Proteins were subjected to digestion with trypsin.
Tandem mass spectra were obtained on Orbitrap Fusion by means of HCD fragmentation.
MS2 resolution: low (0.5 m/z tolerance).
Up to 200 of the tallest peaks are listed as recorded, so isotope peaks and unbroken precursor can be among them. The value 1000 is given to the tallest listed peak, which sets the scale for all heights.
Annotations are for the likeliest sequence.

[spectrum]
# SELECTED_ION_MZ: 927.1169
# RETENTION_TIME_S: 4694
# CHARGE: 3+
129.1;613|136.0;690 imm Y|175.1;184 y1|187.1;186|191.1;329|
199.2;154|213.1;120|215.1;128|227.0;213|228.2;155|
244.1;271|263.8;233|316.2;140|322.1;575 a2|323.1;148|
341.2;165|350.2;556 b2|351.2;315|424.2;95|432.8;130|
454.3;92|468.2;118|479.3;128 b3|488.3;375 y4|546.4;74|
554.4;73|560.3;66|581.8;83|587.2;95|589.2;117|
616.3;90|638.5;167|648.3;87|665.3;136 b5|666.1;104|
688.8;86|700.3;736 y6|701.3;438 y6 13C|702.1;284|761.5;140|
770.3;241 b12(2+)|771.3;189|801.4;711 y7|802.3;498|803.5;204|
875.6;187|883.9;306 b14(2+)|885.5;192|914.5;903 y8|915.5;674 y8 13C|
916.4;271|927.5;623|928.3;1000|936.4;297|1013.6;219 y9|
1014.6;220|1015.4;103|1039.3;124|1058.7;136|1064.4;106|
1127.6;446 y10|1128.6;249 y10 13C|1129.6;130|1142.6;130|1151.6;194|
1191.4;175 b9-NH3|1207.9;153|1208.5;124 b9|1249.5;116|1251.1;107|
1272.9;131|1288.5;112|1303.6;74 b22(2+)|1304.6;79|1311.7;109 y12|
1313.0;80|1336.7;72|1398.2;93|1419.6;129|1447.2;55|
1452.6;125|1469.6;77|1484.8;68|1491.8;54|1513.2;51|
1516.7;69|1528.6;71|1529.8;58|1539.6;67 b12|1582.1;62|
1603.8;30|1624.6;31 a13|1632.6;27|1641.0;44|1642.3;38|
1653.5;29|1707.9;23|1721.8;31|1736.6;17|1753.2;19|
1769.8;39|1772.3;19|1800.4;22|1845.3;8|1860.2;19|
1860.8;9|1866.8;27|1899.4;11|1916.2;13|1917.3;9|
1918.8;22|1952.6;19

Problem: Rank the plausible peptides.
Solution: YWEGEYHKDMEALNVLTPDVLTR
Est. probability: 99%

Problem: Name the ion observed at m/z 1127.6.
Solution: m/z 1127.6 corresponds to y10, i.e. the last 10 residues (NVLTPDVLTR), charge 1+.